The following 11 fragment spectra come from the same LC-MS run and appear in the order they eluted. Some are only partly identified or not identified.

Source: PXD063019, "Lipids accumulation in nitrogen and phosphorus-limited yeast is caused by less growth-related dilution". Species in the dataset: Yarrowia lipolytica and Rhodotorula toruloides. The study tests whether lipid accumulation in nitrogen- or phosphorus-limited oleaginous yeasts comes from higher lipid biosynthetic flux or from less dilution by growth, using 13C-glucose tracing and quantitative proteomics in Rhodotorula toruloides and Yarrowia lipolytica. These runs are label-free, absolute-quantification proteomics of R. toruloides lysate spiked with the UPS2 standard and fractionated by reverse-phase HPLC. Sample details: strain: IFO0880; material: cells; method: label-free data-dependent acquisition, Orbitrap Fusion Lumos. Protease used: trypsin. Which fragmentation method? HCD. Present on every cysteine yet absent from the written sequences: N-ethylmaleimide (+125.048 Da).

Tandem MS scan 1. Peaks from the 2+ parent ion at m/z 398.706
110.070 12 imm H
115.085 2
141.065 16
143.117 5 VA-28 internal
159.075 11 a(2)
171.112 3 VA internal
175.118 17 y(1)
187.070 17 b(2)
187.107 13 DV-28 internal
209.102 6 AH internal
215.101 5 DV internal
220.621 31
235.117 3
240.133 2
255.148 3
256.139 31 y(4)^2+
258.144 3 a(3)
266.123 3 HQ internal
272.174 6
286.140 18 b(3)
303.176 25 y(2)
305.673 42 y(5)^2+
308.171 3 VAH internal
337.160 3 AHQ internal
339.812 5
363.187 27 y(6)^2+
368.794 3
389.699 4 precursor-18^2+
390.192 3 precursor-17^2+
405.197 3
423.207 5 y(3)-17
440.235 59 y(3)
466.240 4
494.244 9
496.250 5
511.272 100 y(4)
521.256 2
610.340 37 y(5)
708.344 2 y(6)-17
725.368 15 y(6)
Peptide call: ADVAHQR, 99%
Molecular formula: C32H53N13O11
Calculated monoisotopic mass: 795.3987 Da
Share of listed intensity explained: 83%
Measured neutral mass: 795.397 Da
Order taken from the database: none

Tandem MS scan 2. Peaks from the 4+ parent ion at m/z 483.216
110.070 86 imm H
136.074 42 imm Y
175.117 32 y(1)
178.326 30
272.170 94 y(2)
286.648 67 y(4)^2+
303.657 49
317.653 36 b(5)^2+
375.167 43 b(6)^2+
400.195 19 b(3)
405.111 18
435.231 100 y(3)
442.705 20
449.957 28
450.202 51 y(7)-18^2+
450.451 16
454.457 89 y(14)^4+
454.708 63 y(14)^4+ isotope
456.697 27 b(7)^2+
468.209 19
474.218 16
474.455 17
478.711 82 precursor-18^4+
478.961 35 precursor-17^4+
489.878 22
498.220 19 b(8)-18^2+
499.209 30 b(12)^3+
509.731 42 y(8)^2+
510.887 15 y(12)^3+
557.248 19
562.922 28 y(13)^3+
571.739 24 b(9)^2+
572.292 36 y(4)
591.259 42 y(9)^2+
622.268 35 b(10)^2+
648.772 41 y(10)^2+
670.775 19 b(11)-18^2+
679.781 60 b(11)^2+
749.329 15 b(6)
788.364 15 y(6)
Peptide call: DQRPHDYTETDHYPR, 99%
Molecular formula: C82H116N26O29
Calculated monoisotopic mass: 1928.8402 Da
Share of listed intensity explained: 84%
Measured neutral mass: 1928.835 Da
Order taken from the database: P4-H5, T8-E9

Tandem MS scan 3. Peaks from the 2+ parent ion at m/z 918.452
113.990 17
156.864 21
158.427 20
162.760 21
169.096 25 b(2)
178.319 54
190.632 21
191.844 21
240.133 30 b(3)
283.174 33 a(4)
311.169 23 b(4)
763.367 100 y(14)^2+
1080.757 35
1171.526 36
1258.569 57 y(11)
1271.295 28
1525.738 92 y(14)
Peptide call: APAAPAVSN[+0.9840]GQPQSQQQR, 45%; or APAAPAVSNGQPQ[+0.9840]SQQQR, 10%; or APAAPAVSNGQPQSQQ[+0.9840]QR, 10%; or APAAPAVSNGQ[+0.9840]PQSQQQR, 5%
Measured neutral mass: 1834.889 Da

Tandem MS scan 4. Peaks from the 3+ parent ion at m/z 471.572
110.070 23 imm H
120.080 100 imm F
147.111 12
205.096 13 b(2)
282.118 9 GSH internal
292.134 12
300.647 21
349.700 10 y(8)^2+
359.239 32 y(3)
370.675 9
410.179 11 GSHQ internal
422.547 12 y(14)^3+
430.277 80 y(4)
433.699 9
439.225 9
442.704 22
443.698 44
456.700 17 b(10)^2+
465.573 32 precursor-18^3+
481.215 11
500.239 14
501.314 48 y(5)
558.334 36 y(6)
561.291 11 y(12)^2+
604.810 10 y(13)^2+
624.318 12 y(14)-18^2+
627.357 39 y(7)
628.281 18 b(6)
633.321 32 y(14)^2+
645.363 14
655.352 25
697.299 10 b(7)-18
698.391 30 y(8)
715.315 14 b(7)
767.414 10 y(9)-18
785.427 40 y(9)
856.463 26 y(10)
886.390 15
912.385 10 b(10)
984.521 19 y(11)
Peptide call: FGSHQASAS[-18.0106]GAALRA, 90%
Molecular formula: C60H93N21O19
Calculated monoisotopic mass: 1411.6957 Da
Share of listed intensity explained: 76%
Measured neutral mass: 1411.694 Da
Order taken from the database: L13-A15

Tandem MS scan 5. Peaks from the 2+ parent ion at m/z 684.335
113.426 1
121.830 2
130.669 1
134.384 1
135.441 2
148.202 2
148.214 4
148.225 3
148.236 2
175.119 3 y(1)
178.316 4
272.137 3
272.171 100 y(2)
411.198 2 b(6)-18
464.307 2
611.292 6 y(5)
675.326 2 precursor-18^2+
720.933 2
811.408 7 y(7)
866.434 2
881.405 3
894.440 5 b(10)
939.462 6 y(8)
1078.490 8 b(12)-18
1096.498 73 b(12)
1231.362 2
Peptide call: GGTGGVQSIHSDPR, 90%
Molecular formula: C55H90N20O21
Calculated monoisotopic mass: 1366.6589 Da
Share of listed intensity explained: 86%
Measured neutral mass: 1366.655 Da
Order taken from the database: G1-V6, S8-I9, S11-D12

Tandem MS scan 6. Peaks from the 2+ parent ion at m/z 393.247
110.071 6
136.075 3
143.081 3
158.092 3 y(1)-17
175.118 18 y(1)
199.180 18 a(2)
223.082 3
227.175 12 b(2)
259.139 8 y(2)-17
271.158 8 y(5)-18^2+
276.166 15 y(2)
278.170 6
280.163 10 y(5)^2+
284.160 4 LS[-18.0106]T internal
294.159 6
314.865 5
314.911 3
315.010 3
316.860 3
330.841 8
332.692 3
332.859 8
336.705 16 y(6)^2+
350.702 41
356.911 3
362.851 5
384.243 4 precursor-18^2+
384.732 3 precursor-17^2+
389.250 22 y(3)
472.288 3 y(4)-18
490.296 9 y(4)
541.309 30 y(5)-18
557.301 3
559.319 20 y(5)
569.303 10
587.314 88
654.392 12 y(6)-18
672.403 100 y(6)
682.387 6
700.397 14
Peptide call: LLS[-18.0106]TITR, 80%; or LLST[-18.0106]ITR, 10%
Measured neutral mass: 784.479 Da

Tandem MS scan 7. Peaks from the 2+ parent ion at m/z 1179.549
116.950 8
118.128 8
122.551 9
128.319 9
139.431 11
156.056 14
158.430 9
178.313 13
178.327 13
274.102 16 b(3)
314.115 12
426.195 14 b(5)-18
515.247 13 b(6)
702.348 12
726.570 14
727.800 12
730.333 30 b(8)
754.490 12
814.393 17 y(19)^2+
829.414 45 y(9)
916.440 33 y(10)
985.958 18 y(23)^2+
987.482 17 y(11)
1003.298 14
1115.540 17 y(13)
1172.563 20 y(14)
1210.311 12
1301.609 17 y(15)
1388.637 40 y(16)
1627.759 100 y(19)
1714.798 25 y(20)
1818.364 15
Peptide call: SDALGAQSPAASEGGAASPEGAAAGTR via the M+1 peak, 90%
Molecular formula: C94H153N31O40
Calculated monoisotopic mass: 2356.0891 Da
Share of listed intensity explained: 68%
Measured neutral mass: 2357.083 Da (M+1 peak)
Order taken from the database: S1-A3, G5-A6, P9-A11, G15-A16, P19-R27

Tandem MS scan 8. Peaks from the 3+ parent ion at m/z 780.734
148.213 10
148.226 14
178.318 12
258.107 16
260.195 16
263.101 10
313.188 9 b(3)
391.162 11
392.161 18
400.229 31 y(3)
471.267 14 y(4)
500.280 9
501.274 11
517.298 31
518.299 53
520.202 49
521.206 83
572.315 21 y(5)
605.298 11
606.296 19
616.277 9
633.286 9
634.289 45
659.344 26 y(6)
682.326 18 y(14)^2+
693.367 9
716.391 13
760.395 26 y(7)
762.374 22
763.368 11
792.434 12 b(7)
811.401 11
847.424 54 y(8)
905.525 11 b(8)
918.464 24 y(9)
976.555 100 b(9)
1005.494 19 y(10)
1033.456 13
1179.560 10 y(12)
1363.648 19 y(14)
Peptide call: LAQLTQHLAPSSSSASTSTAPQR via the M+1 peak, 99%
Molecular formula: C97H163N31O36
Calculated monoisotopic mass: 2338.1877 Da
Share of listed intensity explained: 43%
Measured neutral mass: 2339.180 Da (M+1 peak)
Order taken from the database: L1-Q3, L4-H7, P10-S11, P21-R23

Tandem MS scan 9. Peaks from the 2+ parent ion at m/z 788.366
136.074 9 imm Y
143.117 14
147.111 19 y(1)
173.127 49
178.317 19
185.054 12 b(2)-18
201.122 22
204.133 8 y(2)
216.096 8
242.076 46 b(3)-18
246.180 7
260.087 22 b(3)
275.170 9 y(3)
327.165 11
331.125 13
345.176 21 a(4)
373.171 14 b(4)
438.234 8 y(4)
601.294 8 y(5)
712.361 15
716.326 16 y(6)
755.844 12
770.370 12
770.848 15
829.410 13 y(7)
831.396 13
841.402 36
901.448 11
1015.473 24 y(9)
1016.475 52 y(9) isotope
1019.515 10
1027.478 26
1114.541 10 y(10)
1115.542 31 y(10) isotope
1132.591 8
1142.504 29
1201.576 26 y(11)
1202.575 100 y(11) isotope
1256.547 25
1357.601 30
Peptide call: DSGISVDAIDYYAGK via the M+2 peak, 90%
Molecular formula: C69H104N16O26
Calculated monoisotopic mass: 1572.7308 Da
Share of listed intensity explained: 54%
Measured neutral mass: 1574.717 Da (M+2 peak)
Order taken from the database: D1-G3, D7-A8

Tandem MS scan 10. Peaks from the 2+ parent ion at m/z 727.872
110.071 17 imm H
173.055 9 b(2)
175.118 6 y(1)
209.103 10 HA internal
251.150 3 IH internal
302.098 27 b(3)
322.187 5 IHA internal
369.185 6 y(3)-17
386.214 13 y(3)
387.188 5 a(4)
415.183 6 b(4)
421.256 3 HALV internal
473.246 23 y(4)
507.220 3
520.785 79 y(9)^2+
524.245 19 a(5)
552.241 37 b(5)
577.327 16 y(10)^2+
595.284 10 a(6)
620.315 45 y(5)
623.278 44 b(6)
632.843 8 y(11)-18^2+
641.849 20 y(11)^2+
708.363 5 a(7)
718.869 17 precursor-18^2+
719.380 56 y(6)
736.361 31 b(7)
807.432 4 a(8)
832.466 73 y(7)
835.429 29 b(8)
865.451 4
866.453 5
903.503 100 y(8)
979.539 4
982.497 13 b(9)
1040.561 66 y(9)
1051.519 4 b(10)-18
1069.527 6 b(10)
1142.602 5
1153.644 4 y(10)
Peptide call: GDEIHALVFSPNR, 99%
Molecular formula: C64H99N19O20
Calculated monoisotopic mass: 1453.7314 Da
Share of listed intensity explained: 98%
Measured neutral mass: 1453.729 Da
Order taken from the database: G1-D2, P11-N12

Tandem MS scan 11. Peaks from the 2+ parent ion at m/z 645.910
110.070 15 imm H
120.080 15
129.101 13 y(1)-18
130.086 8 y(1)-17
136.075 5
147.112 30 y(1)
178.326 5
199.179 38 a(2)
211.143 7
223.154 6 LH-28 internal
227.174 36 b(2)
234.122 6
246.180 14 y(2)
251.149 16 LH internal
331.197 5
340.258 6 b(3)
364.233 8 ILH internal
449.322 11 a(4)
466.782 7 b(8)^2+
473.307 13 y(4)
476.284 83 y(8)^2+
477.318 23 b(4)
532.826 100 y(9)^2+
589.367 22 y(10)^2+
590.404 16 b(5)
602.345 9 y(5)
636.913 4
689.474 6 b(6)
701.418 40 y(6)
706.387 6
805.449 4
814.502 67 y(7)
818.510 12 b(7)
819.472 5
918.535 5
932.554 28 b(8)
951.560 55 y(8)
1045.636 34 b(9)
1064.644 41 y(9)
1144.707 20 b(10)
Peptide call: IILHLVENLVK, 99%
Molecular formula: C61H107N15O15
Calculated monoisotopic mass: 1289.8071 Da
Share of listed intensity explained: 92%
Measured neutral mass: 1289.805 Da
Order taken from the database: none